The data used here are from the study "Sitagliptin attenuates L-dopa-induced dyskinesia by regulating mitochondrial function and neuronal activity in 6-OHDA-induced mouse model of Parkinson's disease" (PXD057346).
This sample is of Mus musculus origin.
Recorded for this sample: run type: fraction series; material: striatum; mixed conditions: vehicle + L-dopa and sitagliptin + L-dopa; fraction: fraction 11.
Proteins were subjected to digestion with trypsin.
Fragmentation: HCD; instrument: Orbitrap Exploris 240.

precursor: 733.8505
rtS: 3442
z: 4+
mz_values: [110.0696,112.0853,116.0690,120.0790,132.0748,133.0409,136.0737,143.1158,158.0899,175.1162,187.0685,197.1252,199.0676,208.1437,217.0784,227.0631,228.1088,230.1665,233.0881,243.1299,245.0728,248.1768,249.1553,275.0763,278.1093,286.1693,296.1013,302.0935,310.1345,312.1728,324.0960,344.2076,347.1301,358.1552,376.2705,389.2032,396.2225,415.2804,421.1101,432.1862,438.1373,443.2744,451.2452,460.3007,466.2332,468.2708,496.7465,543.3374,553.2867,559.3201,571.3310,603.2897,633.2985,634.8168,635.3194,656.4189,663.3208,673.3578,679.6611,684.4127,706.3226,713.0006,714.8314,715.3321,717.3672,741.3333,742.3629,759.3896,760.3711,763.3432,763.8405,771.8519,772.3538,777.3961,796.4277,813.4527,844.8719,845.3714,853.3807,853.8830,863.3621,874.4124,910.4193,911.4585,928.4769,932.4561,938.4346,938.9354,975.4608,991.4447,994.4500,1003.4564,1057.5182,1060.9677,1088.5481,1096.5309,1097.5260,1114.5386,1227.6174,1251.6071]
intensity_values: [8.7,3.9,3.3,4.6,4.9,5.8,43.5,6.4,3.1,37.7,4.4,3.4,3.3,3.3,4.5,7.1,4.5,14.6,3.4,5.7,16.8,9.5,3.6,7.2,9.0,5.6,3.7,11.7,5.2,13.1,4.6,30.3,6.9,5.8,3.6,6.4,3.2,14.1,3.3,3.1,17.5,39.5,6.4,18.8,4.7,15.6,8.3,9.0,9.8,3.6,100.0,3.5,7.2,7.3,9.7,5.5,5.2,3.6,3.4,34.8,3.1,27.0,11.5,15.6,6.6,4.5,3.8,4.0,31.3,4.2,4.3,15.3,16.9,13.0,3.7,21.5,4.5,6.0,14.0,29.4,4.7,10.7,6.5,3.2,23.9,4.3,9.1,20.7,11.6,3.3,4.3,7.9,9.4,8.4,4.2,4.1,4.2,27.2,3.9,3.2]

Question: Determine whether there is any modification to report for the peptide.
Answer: Yes. Modification(s): a TMT 6/10/11-plex tag on the N-terminus and carbamidomethylation on C12.

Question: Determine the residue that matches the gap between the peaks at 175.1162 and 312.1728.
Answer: The gap amounts to 137.0566; the matching residue is histidine (H) at residue mass 137.0589.

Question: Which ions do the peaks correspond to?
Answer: 571.33: b3; 136.07: immonium Y; 443.27: b2; 175.12: y1; 684.41: b4; 760.37: y6-NH3; 344.21: b1; 1114.54: b8; 928.48: b6; 813.45: b5; 438.14: internal-YNC(cam); 772.35: y12++ isotope; 245.07: internal-ED; 715.33: y11++ isotope; 468.27: y3; 771.85: y12++; 230.17: tag ion; 415.28: a2; 853.38: y13++; 312.17: y2; 777.40: y6; 302.09: internal-DEG; 975.46: y8-NH3; 714.83: y11++; 874.41: y7-NH3; 553.29: y9++; 635.32: y10++ isotope; 1057.52: b7; 938.43: y15++; 278.11: internal-YN; 543.34: a3; 110.07: immonium H; 496.75: y8++; 634.82: y10++; 275.08: internal-NC(cam); 227.06: internal-ED-H2O; 389.20: y6++; 451.25: y3-NH3; 845.37: y13-NH3++ isotope; 133.04: immonium C(cam); 358.16: internal-LED; 243.13: internal-LE; 656.42: a4; 310.13: internal-PPD; 663.32: y5-NH3; 466.23: internal-PPDR; 324.10: internal-C(cam)Y; 217.08: internal-ED-CO; 844.87: y13-NH3++; 187.07: internal-EG; 994.45: y16-NH3++; 763.84: y12-NH3++ isotope; 1097.53: b8-H2O isotope; 1088.55: y9-NH3; 763.34: y12-NH3++; 1096.53: b8-H2O; 759.39: y6-H2O; 1227.62: b9; 112.09: immonium R-NH3; 296.10: internal-C(cam)Y-CO; 796.43: b5-NH3; 603.29: internal-PPDRH; 1251.61: y10-NH3; 911.46: b6-NH3; 158.09: y1-NH3; 706.32: y11-NH3++

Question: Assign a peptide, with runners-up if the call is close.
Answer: (tmt)-NVQLEDEGIYNC(cam)YITNPPDRHR
Certainty: 0.99

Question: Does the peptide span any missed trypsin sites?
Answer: 1, located after R20.

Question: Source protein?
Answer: Sodium channel regulatory subunit beta-2 (Scn2b, Q56A07), residues 116 to 137.

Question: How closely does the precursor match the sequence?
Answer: Since the calculated m/z is 733.8607, the error works out to -13.9 ppm.